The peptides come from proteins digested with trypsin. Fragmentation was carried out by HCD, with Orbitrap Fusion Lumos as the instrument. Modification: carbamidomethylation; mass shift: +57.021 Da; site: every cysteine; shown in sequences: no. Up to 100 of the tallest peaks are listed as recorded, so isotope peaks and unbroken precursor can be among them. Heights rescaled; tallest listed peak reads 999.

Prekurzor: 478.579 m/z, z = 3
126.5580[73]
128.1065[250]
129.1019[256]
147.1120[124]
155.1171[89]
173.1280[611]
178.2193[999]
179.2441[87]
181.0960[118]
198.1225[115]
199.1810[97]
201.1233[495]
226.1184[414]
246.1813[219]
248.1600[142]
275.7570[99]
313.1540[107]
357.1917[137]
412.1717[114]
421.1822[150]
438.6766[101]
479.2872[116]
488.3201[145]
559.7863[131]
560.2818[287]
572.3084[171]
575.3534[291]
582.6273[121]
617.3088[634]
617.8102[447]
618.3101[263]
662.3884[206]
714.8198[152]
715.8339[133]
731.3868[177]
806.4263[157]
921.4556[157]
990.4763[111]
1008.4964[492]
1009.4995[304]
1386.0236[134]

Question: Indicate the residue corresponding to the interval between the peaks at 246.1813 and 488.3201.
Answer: The peaks are 242.1388 apart, matching lysine (K) with a diglycine remnant of ubiquitin with residue mass 242.1379.

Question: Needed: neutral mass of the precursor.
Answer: Taking the proton mass 1.00728 off the m/z and then multiplying by 3 gives 1432.715 Da.

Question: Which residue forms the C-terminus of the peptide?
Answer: Lysine, K.

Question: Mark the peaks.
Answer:
| m/z | ion |
|---|---|
| 617.3088 | y11^2 |
| 173.1280 | a2 |
| 201.1233 | b2 |
| 1008.4964 | y9 |
| 617.8102 | y11^2 13C |
| 226.1184 | int PQ |
| 1009.4995 | y9 13C |
| 575.3534 | y4 |
| 618.3101 | y11^2 13C2 |
| 129.1019 | y1-18 |
| 246.1813 | y2 |
| 662.3884 | y5 |
| 921.4556 | y8 |
| 806.4263 | y7 |
| 488.3201 | y3 |
| 559.7863 | y10-18^2 |
| 147.1120 | y1 |
| 198.1225 | int PQ-28 |
| 990.4763 | y9-18 |

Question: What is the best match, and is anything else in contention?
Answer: VTPQSDGSSSK(gg)VK
Confidence in the match: 99%

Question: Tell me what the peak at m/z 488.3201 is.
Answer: Ion: y3. m/z: 488.3201. Corresponds to the last 3 residues (KVK), charge 1+.

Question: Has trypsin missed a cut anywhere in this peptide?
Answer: No missed sites.

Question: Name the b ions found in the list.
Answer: b2.